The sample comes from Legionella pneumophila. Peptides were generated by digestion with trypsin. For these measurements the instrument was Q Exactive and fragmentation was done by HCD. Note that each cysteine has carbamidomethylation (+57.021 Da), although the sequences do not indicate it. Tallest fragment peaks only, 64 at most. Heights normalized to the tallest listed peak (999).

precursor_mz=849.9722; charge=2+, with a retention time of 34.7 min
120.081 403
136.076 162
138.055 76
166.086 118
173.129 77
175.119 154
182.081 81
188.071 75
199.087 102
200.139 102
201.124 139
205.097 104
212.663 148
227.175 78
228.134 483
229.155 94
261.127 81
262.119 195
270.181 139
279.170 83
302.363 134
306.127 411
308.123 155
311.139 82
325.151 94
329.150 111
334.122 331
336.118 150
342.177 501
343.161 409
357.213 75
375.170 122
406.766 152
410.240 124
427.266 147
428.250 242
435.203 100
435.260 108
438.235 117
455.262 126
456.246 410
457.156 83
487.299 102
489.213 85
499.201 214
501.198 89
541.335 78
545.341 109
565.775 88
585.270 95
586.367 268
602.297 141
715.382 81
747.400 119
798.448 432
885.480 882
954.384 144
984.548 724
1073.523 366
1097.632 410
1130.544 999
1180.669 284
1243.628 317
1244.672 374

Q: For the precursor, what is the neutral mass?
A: The neutral mass is 1697.930 Da, from (m/z − 1.00728) × 2.

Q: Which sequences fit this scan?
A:
1. LNNIM(ox)IVSPDVGGVVR (90%)

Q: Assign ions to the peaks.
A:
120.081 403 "unassigned"
136.076 162 "unassigned"
138.055 76 "unassigned"
166.086 118 "unassigned"
173.129 77 "unassigned"
175.119 154 "y(1)"
182.081 81 "unassigned"
188.071 75 "unassigned"
199.087 102 "unassigned"
200.139 102 "a(2)"
201.124 139 "unassigned"
205.097 104 "unassigned"
212.663 148 "unassigned"
227.175 78 "unassigned"
228.134 483 "b(2)"
229.155 94 "unassigned"
261.127 81 "unassigned"
262.119 195 "unassigned"
270.181 139 "unassigned"
279.170 83 "unassigned"
302.363 134 "unassigned"
306.127 411 "unassigned"
308.123 155 "unassigned"
311.139 82 "unassigned"
325.151 94 "b(3)-17"
329.150 111 "unassigned"
334.122 331 "unassigned"
336.118 150 "unassigned"
342.177 501 "b(3)"
343.161 409 "unassigned"
357.213 75 "unassigned"
375.170 122 "NIM(ox) internal"
406.766 152 "unassigned"
410.240 124 "unassigned"
427.266 147 "a(4)"
428.250 242 "unassigned"
435.203 100 "unassigned"
435.260 108 "unassigned"
438.235 117 "b(4)-17"
455.262 126 "b(4)"
456.246 410 "unassigned"
457.156 83 "unassigned"
487.299 102 "y(5)"
489.213 85 "NNIM(ox) internal"
499.201 214 "unassigned"
501.198 89 "unassigned"
541.335 78 "unassigned"
545.341 109 "unassigned"
565.775 88 "unassigned"
585.270 95 "b(5)-17"
586.367 268 "y(6)"
602.297 141 "b(5)"
715.382 81 "b(6)"
747.400 119 "unassigned"
798.448 432 "y(8)"
885.480 882 "y(9)"
954.384 144 "unassigned"
984.548 724 "y(10)"
1073.523 366 "unassigned"
1097.632 410 "y(11)"
1130.544 999 "unassigned"
1180.669 284 "y(12)-64"
1243.628 317 "unassigned"
1244.672 374 "y(12)"

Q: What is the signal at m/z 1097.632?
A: m/z 1097.632, ion y(11), the last 11 residues (IVSPDVGGVVR), charge 1+.

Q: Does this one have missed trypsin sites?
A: Missed cleavages: none.

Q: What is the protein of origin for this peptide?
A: Ribose-phosphate pyrophosphokinase (prsA, A0A128SSR2), residues 161 to 176; it is shared, with other genes numbering 1.